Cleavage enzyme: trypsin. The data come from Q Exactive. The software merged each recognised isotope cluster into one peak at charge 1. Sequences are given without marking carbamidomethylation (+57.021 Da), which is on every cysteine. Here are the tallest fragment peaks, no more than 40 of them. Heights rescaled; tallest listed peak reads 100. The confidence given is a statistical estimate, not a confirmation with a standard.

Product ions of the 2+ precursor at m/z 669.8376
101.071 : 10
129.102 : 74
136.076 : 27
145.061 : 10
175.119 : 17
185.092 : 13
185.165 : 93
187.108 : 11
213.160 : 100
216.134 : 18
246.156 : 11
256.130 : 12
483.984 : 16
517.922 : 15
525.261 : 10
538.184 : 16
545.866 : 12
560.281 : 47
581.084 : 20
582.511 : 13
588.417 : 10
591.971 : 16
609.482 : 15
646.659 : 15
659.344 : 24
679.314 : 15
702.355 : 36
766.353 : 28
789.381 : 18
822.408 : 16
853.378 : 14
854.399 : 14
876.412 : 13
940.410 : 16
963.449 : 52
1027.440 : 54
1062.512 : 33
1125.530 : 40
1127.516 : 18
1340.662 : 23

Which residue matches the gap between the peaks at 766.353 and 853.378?
The interval measures 87.025 and matches serine (S), residue mass 87.032.

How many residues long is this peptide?
The peptide is 14 residues long.

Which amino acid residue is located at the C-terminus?
Arginine [R].

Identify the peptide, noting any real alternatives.
VIVSSSSGASAAM(ox)R 99%

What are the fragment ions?
175.119 y1
185.165 a2
213.160 b2
679.314 y7
766.353 y8
789.381 y9-CH4SO
853.378 y9
876.412 y10-CH4SO
940.410 y10
963.449 y11-CH4SO
1027.440 y11
1062.512 y12-CH4SO

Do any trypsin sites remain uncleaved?
Count: 0.

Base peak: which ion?
The peak at m/z 213.160 is b2: the first 2 residues (VI), charge 1+.